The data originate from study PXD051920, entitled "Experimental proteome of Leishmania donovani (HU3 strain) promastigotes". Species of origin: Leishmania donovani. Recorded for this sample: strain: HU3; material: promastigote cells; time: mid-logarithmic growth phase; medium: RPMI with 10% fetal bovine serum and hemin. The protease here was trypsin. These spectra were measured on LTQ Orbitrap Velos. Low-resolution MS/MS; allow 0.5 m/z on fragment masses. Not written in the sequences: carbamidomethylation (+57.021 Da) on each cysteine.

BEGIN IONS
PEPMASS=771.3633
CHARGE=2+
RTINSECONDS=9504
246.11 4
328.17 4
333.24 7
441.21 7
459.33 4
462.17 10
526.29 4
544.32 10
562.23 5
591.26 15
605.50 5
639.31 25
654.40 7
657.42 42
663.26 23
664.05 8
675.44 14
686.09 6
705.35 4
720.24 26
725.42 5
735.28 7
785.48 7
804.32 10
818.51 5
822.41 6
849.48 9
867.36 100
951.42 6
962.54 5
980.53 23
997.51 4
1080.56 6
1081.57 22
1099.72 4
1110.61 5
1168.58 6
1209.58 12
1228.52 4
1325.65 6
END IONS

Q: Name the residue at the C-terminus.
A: Arginine (R).

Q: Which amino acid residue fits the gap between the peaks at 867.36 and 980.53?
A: Observed 113.17, residue mass 113.08, matched to leucine or isoleucine (L/I).

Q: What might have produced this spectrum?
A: DTPFTIFEEESAR 99%

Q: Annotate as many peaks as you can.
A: y2 = 246.11; y3 = 333.24; y4 = 462.17; y5 = 591.26; y6 = 720.24; y7 = 867.36; y8 = 980.53; y9 = 1081.57; y10 = 1228.52; y11 = 1325.65; y11^2 = 663.26; b5 = 562.23; b6 = 675.44; b7 = 822.41; b8 = 951.42; b9 = 1080.56; b10 = 1209.58; y7-H2O = 849.48; y8-H2O = 962.54; y11-H2O^2 = 654.40; b5-H2O = 544.32; b6-H2O = 657.42; b7-H2O = 804.32

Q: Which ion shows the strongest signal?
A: Identity of m/z 867.36: y7 - the last 7 residues (FEEESAR), charge 1+.

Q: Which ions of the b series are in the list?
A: b5, b6, b7, b8, b9 and b10.

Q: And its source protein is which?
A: Proteasome subunit alpha type (LdCL_360022200, A0A3Q8IFZ3), residues 219 to 231 (shared; other genes: 1).

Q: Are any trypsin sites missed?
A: Count: 0.